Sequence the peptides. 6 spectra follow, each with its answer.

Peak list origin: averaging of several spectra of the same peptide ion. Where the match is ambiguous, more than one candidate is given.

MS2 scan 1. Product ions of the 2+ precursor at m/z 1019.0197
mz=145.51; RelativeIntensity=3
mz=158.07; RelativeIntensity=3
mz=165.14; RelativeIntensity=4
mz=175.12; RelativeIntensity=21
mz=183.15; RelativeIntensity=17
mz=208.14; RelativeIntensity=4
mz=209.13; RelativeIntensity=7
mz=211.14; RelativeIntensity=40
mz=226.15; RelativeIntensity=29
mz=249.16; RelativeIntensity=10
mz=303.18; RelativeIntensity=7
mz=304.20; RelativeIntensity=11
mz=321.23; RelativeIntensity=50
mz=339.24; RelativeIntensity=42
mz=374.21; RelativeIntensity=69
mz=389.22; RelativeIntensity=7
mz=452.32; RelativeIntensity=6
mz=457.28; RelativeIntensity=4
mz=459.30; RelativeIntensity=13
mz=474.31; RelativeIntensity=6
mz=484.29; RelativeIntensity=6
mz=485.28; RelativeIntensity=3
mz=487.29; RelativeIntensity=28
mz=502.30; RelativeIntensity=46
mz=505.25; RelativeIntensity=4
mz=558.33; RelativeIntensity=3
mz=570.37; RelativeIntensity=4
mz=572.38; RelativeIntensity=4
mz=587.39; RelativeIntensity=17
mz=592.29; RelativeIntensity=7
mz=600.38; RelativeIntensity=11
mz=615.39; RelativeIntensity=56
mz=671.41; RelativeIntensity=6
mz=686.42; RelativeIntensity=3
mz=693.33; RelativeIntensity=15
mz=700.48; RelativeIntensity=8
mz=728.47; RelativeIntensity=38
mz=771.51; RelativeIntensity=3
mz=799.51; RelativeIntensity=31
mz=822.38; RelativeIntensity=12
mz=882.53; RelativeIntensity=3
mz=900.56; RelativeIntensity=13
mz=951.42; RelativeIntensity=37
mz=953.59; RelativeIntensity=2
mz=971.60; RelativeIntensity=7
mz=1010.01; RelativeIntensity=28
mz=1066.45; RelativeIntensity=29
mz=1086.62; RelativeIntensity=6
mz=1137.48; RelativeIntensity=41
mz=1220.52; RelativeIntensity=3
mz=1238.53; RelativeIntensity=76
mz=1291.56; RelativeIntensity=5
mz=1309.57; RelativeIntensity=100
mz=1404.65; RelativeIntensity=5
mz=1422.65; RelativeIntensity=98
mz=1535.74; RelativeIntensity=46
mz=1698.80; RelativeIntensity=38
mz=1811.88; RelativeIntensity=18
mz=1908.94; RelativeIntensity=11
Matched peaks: 175.12 -> y(1) +R; 303.18 -> y(3) +GA; 505.25 -> y(5) +MA; 592.29 -> y(6) +S; 693.33 -> y(7) +T; 822.38 -> y(8) +E; 951.42 -> y(9) +E; 1066.45 -> y(10) +D; 1137.48 -> y(11) +A; 1238.53 -> y(12) +T; 1309.57 -> y(13) +A; 1422.65 -> y(14) +L; 1535.74 -> y(15) +I; 1698.80 -> y(16) +Y; 1811.88 -> y(17) +L; 1908.94 -> y(18) +P; 226.15 -> b(2) +KP; 339.24 -> b(3) +L; 502.30 -> b(4) +Y; 615.39 -> b(5) +I; 728.47 -> b(6) +L; 799.51 -> b(7) +A; 900.56 -> b(8) +T; 971.60 -> b(9) +A; 1086.62 -> b(10) +D; 1220.52 -> y(12)-18; 1291.56 -> y(13)-18; 1404.65 -> y(14)-18; 208.14 -> b(2)-18; 209.13 -> b(2)-17; 321.23 -> b(3)-18; 484.29 -> b(4)-18; 485.28 -> b(4)-17; 953.59 -> b(9)-18; 474.31 -> a(4); 587.39 -> a(5); 700.48 -> a(6); 771.51 -> a(7); 1010.01 -> p-18(2+); 183.15 -> internal PL-28; 211.14 -> internal PL; 374.21 -> internal PLY; 487.29 -> internal PLYI; 600.38 -> internal PLYIL; 671.41 -> internal PLYILA
Peptide call: KPLYILATADEETSMAGAR
ID confidence: 99%
Also possible: nothing close
Backbone bonds with an ion: 16 of 18

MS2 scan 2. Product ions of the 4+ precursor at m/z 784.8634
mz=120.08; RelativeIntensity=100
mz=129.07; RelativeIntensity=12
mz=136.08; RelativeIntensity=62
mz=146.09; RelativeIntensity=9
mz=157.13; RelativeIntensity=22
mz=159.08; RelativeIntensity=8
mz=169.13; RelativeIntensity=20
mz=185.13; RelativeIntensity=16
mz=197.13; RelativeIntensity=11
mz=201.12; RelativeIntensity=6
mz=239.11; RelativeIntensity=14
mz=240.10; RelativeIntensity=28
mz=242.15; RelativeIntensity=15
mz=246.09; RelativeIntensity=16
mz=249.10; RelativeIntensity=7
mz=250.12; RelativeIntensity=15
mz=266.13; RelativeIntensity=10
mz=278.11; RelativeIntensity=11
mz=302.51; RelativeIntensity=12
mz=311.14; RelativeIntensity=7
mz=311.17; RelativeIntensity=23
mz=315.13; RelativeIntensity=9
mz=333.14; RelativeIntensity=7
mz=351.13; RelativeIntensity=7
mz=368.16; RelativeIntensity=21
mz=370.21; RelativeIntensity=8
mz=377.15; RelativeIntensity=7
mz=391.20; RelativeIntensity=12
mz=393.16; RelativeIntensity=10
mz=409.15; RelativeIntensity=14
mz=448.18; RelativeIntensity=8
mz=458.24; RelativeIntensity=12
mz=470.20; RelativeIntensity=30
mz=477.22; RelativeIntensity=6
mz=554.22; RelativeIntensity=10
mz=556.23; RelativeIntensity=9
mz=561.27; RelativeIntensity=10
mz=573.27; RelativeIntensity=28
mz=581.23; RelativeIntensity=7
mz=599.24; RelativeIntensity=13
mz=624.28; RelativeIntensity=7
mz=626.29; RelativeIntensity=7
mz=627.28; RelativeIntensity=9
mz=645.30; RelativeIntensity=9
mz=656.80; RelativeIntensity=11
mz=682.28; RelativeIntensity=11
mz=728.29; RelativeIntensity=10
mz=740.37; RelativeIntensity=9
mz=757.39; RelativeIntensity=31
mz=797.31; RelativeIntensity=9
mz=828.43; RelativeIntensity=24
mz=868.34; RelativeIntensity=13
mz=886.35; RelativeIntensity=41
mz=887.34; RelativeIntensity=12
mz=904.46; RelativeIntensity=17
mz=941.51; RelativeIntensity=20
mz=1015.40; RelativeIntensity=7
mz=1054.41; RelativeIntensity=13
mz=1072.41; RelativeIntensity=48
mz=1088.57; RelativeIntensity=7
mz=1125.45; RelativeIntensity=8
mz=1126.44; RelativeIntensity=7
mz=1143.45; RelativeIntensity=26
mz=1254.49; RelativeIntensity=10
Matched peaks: 333.14 -> y(3) +QDA; 470.20 -> y(4) +H; 599.24 -> y(5) +E; 728.29 -> y(6) +E; 886.35 -> y(8) +GT; 1015.40 -> y(9) +E; 1072.41 -> y(10) +G; 1143.45 -> y(11) +A; 185.13 -> b(2) +LA; 757.39 -> b(7); 828.43 -> b(8) +A; 941.51 -> b(9) +L; 1088.57 -> b(10) +F; 315.13 -> y(3)-18; 581.23 -> y(5)-18; 868.34 -> y(8)-18; 1054.41 -> y(10)-18; 1125.45 -> y(11)-18; 1126.44 -> y(11)-17; 1254.49 -> y(12)-17; 740.37 -> b(7)-17; 157.13 -> a(2); 129.07 -> internal AG; 159.08 -> internal GT; 169.13 -> internal PV-28; 197.13 -> internal PV; 242.15 -> internal LQ; 246.09 -> internal MN; 250.12 -> internal NY-28; 266.13 -> internal HQ; 278.11 -> internal NY; 311.17 -> internal PVN; 370.21 -> internal LQQ; 377.15 -> internal NFD; 391.20 -> internal NYL; 393.16 -> internal FMN; 409.15 -> internal MNY; 448.18 -> internal NFDA; 458.24 -> internal PVNF; 573.27 -> internal PVNFD; 120.08 -> imm(F); 136.08 -> imm(Y)
Peptide call: LAPVNFDALFMNYLQQQAGEGTEEHQDA
ID confidence: 90%
Also possible: nothing close
Backbone bonds with an ion: 13 of 27

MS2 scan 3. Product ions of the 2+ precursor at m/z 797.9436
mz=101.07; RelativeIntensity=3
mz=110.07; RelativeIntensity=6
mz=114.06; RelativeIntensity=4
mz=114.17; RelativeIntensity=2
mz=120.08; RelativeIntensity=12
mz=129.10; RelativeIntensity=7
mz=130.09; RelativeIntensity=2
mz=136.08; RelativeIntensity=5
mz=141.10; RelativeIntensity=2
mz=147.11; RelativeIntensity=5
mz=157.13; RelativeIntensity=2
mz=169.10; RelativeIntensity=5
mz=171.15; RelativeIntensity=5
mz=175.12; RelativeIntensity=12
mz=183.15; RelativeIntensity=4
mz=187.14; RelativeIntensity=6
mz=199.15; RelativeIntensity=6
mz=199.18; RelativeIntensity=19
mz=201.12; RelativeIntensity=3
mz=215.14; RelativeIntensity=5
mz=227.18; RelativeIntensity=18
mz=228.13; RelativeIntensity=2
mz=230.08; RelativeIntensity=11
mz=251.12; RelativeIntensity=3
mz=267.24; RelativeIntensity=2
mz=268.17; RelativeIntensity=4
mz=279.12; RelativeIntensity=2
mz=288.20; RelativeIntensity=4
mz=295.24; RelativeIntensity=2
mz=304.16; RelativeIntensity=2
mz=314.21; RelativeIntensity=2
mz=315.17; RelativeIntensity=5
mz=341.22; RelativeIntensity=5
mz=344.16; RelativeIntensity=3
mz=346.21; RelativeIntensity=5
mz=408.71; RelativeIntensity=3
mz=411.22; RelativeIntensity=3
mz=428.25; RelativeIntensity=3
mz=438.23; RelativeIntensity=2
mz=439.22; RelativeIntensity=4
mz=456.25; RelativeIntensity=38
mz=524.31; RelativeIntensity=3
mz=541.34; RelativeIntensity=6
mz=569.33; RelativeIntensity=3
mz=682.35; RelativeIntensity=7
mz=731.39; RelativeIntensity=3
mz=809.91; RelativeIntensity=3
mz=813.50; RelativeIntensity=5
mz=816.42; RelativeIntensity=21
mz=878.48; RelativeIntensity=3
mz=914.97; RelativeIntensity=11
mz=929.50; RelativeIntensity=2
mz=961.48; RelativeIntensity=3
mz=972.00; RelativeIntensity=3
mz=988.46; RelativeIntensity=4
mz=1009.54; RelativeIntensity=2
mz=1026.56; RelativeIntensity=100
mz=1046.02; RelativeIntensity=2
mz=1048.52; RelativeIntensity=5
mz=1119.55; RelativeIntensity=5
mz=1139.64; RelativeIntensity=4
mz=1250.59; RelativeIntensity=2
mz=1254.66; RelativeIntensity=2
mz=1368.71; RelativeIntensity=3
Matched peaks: 175.12 -> y(1) +R; 304.16 -> y(2) +E; 816.42 -> y(8); 408.71 -> y(8)(2+); 929.50 -> y(9) +L; 1026.56 -> y(10) +P; 1139.64 -> y(11) +I; 1254.66 -> y(12) +D; 1368.71 -> y(13) +N; 227.18 -> b(2) +LI; 341.22 -> b(3) +N; 456.25 -> b(4) +D; 569.33 -> b(5) +I; 1009.54 -> y(10)-17; 438.23 -> b(4)-18; 439.22 -> b(4)-17; 199.18 -> a(2); 428.25 -> a(4); 541.34 -> a(5); 228.13 -> internal IN; 230.08 -> internal ND; 268.17 -> internal LPG
Peptide call: LINDIPLPGTTGVER
ID confidence: 99%
Also possible: nothing close
Backbone bonds with an ion: 8 of 14

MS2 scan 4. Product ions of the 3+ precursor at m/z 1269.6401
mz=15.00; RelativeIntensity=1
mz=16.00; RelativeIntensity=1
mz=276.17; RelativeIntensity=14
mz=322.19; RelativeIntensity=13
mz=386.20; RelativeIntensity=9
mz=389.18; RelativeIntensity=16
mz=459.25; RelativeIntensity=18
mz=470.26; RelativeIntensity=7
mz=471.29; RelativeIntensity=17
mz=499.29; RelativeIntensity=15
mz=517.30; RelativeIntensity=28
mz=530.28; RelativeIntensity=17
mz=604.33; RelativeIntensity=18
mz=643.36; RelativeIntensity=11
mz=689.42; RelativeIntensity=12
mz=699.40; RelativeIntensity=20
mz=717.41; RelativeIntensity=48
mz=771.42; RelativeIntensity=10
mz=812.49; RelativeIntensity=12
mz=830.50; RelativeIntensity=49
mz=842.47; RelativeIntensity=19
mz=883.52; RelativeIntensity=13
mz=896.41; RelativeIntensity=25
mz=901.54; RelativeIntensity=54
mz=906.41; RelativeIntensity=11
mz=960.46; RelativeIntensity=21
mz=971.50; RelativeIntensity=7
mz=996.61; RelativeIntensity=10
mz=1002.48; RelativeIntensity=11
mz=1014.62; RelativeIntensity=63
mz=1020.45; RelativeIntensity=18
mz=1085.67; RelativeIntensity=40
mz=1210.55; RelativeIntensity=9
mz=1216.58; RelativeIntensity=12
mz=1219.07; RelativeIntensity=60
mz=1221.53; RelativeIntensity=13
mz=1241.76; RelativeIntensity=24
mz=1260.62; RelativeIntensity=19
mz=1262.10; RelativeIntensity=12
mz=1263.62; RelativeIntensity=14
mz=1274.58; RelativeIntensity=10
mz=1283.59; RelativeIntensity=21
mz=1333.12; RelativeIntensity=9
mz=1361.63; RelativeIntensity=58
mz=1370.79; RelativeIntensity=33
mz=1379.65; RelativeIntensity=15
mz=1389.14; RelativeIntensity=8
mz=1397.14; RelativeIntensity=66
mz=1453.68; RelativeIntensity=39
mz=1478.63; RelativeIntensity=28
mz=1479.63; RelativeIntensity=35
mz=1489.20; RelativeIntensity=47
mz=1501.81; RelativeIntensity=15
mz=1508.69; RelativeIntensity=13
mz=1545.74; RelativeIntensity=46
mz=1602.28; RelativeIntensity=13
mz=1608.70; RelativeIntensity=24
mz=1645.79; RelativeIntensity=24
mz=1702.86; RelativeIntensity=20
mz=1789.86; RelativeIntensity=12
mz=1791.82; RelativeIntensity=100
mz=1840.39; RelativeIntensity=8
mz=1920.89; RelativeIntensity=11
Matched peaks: 322.19 -> y(2) +FR; 459.25 -> y(3) +H; 530.28 -> y(4) +A; 643.36 -> y(5) +L; 771.42 -> y(6) +Q; 842.47 -> y(7) +A; 971.50 -> y(8) +E; 1216.58 -> y(10) +MN; 1379.65 -> y(11) +Y; 1508.69 -> y(12) +E; 1791.82 -> y(15) +PGE; 896.41 -> y(15)(2+); 960.46 -> y(16)(2+) +K; 1219.07 -> y(20)(2+); 1283.59 -> y(21)(2+) +E; 1333.12 -> y(22)(2+) +V; 1361.63 -> y(23)(2+) +G; 1397.14 -> y(24)(2+) +A; 1453.68 -> y(25)(2+) +I; 1489.20 -> y(26)(2+) +A; 1545.74 -> y(27)(2+) +L; 1602.28 -> y(28)(2+) +I; 1645.79 -> y(29)(2+) +S; 517.30 -> b(5); 604.33 -> b(6) +S; 717.41 -> b(7) +I; 830.50 -> b(8) +L; 901.54 -> b(9) +A; 1014.62 -> b(10) +I; 1085.67 -> b(11) +A; 1241.76 -> b(13) +GV; 1370.79 -> b(14) +E; 1210.55 -> y(20)-17(2+); 1274.58 -> y(21)-18(2+); 499.29 -> b(5)-18; 699.40 -> b(7)-18; 812.49 -> b(8)-18; 883.52 -> b(9)-18; 996.61 -> b(10)-18; 689.42 -> a(7); 1263.62 -> p-18(3+); 386.20 -> internal QEK; 389.18 -> internal PYQ
Peptide call: KTSSLSILAIAGVEPYQEKPGEEYMNEAQLAHFR
ID confidence: 98%
Also possible: nothing close
Backbone bonds with an ion: 22 of 33

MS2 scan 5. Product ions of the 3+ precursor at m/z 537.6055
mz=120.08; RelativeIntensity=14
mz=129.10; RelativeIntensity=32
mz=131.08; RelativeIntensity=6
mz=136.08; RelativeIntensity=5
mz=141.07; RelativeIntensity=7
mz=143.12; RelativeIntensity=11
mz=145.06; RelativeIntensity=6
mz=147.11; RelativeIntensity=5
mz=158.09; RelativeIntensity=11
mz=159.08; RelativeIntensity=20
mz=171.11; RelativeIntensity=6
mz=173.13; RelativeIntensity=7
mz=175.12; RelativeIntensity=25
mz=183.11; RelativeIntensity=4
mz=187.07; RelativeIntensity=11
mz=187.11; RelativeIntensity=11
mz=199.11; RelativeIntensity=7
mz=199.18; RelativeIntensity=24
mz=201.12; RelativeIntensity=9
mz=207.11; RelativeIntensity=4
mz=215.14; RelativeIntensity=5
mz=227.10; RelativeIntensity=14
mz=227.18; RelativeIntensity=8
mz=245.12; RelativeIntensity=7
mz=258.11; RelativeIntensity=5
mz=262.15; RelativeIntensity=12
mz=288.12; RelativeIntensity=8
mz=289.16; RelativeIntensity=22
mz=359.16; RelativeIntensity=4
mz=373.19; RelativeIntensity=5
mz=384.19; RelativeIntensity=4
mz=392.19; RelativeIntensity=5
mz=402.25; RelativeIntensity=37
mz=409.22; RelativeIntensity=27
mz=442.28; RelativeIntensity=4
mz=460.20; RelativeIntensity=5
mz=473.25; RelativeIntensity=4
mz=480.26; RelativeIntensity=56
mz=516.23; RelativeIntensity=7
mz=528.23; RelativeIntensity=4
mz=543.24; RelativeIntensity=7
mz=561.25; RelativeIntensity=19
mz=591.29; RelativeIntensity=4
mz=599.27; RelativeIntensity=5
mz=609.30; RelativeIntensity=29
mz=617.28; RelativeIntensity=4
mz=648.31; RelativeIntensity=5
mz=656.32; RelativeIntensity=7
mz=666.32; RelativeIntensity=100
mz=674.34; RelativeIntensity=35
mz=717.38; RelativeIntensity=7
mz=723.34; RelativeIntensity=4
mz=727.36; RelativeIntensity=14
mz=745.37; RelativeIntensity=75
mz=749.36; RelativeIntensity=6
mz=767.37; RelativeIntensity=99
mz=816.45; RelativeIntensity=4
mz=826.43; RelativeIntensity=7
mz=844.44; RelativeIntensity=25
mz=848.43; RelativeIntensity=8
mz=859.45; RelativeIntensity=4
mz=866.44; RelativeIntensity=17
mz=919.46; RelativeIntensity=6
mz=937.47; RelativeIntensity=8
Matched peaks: 175.12 -> y(1) +R; 262.15 -> y(2) +S; 409.22 -> y(3) +F; 480.26 -> y(4) +A; 609.30 -> y(5) +E; 666.32 -> y(6) +G; 767.37 -> y(7) +T; 384.19 -> y(7)(2+); 866.44 -> y(8) +V; 937.47 -> y(9) +A; 460.20 -> b(4); 561.25 -> b(5) +T; 674.34 -> b(6) +L; 745.37 -> b(7) +A; 373.19 -> b(7)(2+); 844.44 -> b(8) +V; 473.25 -> b(9)(2+) +T; 158.09 -> y(1)-17; 245.12 -> y(2)-17; 392.19 -> y(3)-17; 591.29 -> y(5)-18; 648.31 -> y(6)-18; 749.36 -> y(7)-18; 848.43 -> y(8)-18; 919.46 -> y(9)-18; 543.24 -> b(5)-18; 656.32 -> b(6)-18; 727.36 -> b(7)-18; 826.43 -> b(8)-18; 717.38 -> a(7); 816.45 -> a(8); 131.08 -> internal TG-28; 141.07 -> internal TG-18; 143.12 -> internal AV-28; 159.08 -> internal TG; 171.11 -> internal AV; 173.13 -> internal VT-28; 183.11 -> internal VT-18; 187.07 -> internal GE; 201.12 -> internal VT; 215.14 -> internal TL; 258.11 -> internal GEA; 288.12 -> internal TGE; 359.16 -> internal TGEA; 120.08 -> imm(F)
Peptide call: KTN(+0.98)DTLAVTGEAFSR
ID confidence: 99%
Also possible: nothing close
Backbone bonds with an ion: 11 of 14

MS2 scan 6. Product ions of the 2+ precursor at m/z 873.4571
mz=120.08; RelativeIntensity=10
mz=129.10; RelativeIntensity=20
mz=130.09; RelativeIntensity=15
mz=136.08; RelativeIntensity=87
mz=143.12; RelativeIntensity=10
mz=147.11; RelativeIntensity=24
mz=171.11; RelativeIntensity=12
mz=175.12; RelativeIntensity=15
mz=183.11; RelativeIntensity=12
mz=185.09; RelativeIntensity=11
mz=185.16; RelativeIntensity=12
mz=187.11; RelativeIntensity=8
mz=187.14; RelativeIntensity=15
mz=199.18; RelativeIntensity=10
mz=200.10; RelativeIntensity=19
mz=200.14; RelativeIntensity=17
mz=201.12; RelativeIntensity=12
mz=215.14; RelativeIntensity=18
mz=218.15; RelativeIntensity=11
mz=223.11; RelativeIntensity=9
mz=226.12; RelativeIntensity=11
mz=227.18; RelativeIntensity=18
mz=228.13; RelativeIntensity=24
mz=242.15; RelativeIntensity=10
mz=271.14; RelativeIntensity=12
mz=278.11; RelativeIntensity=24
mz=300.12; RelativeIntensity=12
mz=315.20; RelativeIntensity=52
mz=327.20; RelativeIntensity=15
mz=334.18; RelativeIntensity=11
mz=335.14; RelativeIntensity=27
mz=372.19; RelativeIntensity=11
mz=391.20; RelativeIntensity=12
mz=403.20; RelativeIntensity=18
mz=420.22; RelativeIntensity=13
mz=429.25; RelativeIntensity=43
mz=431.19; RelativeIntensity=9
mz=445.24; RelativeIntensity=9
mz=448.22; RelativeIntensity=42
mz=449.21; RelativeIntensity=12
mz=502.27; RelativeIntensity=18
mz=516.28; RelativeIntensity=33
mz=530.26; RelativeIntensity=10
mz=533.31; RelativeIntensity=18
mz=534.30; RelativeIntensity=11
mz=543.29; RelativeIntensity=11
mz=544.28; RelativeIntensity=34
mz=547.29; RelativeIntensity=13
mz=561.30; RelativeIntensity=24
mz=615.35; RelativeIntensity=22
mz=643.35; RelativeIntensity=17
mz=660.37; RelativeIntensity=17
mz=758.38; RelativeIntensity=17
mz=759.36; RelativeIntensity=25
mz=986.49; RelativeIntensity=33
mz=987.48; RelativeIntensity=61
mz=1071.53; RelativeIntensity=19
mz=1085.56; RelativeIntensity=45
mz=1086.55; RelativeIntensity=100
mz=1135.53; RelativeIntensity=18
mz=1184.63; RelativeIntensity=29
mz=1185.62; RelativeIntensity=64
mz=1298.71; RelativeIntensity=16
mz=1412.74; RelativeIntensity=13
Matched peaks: 147.11 -> y(1) +K; 218.15 -> y(2) +A; 315.20 -> y(3) +P; 429.25 -> y(4) +N; 544.28 -> y(5) +N(+0.98); 759.36 -> y(7) +SQ; 987.48 -> y(9) +LD; 1086.55 -> y(10) +V; 1185.62 -> y(11) +V; 1298.71 -> y(12) +L; 1412.74 -> y(13) +N; 171.11 -> b(2) +LG; 334.18 -> b(3) +Y; 448.22 -> b(4) +N; 561.30 -> b(5) +L; 660.37 -> b(6) +V; 129.10 -> y(1)-18; 130.09 -> y(1)-17; 200.14 -> y(2)-18; 201.12 -> y(2)-17; 431.19 -> b(4)-17; 543.29 -> b(5)-18; 643.35 -> b(6)-17; 1184.63 -> b(11)-18; 143.12 -> a(2); 420.22 -> a(4); 533.31 -> a(5); 228.13 -> internal NL; 278.11 -> internal YN; 327.20 -> internal NLV; 335.14 -> internal GYN; 391.20 -> internal YNL; 136.08 -> imm(Y)
Peptide call: LGYNLVVLDSQN(+0.98)NPAK
ID confidence: 95%
Also possible: LGYNLVVLDSQNN(+0.98)PAK (confidence 5%)
Same sequence; the site is what is uncertain.
Backbone bonds with an ion: 12 of 15

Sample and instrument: organism=Escherichia coli. For these spectra the fragmentation method was HCD.